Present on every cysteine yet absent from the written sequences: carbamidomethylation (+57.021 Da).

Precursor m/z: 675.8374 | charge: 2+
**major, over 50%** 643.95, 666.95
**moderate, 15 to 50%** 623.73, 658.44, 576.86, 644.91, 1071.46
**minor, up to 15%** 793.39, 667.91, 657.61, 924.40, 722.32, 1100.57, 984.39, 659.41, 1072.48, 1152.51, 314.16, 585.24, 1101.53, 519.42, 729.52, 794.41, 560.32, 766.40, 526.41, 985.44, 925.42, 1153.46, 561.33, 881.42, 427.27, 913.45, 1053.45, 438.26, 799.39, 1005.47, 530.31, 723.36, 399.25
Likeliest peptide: VVDLMAHM[Oxidation]ASK[Label:2H(4)]E (secure)
PTMs: oxidation on M8 and a SILAC label on K11 | Formula: C56H91[2H]4N15O19S2 | Calculated mass: 1349.6621 Da | Matched intensity: 46% | Backbone bonds with an ion: 9 of 11 | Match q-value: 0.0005 | Source protein: Glyceraldehyde-3-phosphate dehydrogenase (GAPDH, P04406) | Position in protein: 324-335 | Species: Homo sapiens | Observed mass: 1349.660 Da | Order not shown by the fragments: K11-E12
Assigned peaks:
* 438.26 = y4
* 585.24 = y5 +M[Oxidation]
* 722.32 = y6 +H
* 793.39 = y7 +A
* 924.40 = y8 +M
* 519.42 = y9++ +L
* 1152.51 = y10 +D
* 576.86 = y10++
* 314.16 = b3 +VVD
* 427.27 = b4 +L
* 766.40 = b7 +MAH
* 913.45 = b8 +M[Oxidation]
* 984.39 = b9 +A
* 1071.46 = b10 +S
* 1053.45 = b10-H2O
* 399.25 = a4
* 530.31 = a5
* 666.95 = p-H2O++
* 723.36 = y6 isotope
* 794.41 = y7 isotope
* 925.42 = y8 isotope
* 985.44 = b9 isotope
* 1072.48 = b10 isotope
* 1153.46 = y10 isotope

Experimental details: The analysed material came from Homo sapiens. Experimental condition: strain: 293T; material: cell lysate; extract: streptavidin affinity purification. The peptides come from proteins digested with trypsin. These spectra were measured on LTQ Orbitrap Velos. Fragments were measured at unit resolution, so match them within 0.5 m/z.